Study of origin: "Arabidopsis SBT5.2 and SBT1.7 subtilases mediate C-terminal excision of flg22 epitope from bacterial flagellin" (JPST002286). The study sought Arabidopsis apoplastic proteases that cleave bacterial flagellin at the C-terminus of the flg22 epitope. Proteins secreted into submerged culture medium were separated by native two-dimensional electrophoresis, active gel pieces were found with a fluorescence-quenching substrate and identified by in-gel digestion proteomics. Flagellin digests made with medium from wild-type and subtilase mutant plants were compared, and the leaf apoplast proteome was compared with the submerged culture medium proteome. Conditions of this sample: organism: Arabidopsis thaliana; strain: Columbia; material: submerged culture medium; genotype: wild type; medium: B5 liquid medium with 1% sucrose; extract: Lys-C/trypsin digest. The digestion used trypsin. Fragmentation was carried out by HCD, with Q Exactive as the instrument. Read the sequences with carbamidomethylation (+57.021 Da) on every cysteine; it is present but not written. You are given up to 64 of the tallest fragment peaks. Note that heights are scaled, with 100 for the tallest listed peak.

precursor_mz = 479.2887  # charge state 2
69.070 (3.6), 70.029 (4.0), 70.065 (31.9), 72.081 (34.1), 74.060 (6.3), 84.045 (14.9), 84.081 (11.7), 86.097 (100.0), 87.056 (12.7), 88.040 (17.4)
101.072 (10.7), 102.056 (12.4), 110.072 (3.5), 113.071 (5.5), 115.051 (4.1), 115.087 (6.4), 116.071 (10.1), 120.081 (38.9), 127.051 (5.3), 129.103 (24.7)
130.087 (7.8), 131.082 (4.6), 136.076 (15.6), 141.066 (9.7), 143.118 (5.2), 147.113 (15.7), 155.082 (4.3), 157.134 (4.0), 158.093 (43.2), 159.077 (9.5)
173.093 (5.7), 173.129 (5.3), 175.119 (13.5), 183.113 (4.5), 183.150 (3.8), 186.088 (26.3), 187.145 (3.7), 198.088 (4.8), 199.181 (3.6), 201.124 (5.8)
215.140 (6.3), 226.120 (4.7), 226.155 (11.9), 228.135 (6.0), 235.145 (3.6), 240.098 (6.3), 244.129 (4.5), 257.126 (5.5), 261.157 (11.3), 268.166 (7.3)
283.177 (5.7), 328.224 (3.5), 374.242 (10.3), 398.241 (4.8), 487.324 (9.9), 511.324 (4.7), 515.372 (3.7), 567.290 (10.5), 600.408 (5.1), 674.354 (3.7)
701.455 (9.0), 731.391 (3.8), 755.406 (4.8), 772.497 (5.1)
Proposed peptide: NAATLLLNK
Est. probability: 0.99
Alternatives: none
Chemical formula: C42H76N12O13; Precursor error: -2.7 ppm; Explained intensity: 45%; Bonds covered: 7 of 8; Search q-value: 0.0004; Measured neutral mass: 956.563 Da; Residues the ladder does not order: N1-A2
Ions assigned: imm(T) = 74.060; imm(K-NH3) = 84.081; imm(L/I) = 86.097; a1 = 87.056; y1-H2O = 129.103; y1-NH3 = 130.087; y1 = 147.113; a2 = 158.093; b2 = 186.088; b3-NH3 = 240.098; y2-NH3 = 244.129; b3 = 257.126; y2 = 261.157; TLL internal = 328.224; y3 = 374.242; y4 = 487.324; y5 = 600.408; y6 = 701.455; y7 = 772.497